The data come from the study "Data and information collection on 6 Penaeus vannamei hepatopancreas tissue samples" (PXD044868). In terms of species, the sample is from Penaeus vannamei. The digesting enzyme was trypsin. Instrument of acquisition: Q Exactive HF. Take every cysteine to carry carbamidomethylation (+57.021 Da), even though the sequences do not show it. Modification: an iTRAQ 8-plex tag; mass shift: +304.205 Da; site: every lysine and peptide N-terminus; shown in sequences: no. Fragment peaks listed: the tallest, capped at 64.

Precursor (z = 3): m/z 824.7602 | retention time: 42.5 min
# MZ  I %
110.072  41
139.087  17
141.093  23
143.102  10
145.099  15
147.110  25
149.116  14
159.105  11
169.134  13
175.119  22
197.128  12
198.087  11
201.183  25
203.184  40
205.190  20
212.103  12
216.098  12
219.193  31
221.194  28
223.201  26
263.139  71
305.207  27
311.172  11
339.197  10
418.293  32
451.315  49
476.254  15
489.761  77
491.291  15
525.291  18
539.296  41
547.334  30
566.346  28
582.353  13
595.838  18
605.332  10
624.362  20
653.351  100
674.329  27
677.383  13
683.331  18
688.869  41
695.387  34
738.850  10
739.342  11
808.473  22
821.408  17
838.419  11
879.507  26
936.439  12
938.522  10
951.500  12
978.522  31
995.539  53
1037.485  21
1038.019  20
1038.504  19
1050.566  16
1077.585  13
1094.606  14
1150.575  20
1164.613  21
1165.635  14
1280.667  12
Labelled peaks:
451.315 y1
491.291 b1
566.346 y2
595.838 y8-H2O++
605.332 b2
653.351 y9-NH3++
677.383 y3-H2O
695.387 y3
808.473 y4
821.408 b4
879.507 y5
936.439 b5
1037.485 b6
1150.575 b7
Candidates:
1. WNTDN[Deamidated]TLNTEVAIEDK	high, 99%
PTMs: deamidation on N5
Monoisotopic mass: 2471.2641 Da
Share of listed intensity explained: 25%
Cleavages seen: 11 of 15
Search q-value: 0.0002
Neutral mass: 2471.259 Da